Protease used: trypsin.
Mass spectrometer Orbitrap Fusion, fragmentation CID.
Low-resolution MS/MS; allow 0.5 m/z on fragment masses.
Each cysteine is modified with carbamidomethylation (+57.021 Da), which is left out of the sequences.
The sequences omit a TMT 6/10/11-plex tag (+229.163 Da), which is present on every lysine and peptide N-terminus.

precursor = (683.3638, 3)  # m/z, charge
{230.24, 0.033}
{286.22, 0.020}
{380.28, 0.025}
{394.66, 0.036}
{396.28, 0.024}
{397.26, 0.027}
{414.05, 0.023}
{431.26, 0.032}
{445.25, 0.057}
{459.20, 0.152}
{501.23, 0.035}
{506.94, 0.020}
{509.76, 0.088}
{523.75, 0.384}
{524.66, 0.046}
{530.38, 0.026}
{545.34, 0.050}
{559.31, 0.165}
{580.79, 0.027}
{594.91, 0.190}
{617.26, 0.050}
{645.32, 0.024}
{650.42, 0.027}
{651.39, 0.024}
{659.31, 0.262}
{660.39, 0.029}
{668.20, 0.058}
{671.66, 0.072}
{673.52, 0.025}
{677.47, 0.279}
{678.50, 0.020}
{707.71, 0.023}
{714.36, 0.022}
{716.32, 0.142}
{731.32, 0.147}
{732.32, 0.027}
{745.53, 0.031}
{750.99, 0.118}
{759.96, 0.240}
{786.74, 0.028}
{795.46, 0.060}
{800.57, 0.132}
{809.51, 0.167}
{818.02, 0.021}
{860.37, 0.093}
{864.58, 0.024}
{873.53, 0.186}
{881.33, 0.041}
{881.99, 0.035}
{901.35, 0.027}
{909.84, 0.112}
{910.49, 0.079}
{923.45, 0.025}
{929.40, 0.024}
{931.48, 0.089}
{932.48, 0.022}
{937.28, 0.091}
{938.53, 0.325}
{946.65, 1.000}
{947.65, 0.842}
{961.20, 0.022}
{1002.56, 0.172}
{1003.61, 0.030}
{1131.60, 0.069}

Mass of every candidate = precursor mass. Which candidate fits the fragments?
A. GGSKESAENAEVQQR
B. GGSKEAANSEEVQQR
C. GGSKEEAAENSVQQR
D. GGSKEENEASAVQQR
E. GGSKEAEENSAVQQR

GGSKEEAAENSVQQR, option C.

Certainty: 0.99
Matched peaks:
b(5)++	459.20
b(6)++	523.75
y(4)+	530.38
b(7)++	559.31
b(8)++	594.91
y(5)+	617.26
b(9)++	659.31
p-H2O+++	677.47
y(6)-NH3+	714.36
b(10)++	716.32
y(6)+	731.32
y(6)+ isotope	732.32
b(11)-H2O++	750.99
b(11)++	759.96
b(12)-H2O++ or y(12)-H2O++	800.57
y(12)++ or b(12)++	809.51
y(7)+	860.37
b(13)++	873.53
y(8)+	931.48
y(8)+ isotope	932.48
b(14)++	937.28
y(9)+	1002.56
y(9)+ isotope	1003.61
y(10)+	1131.60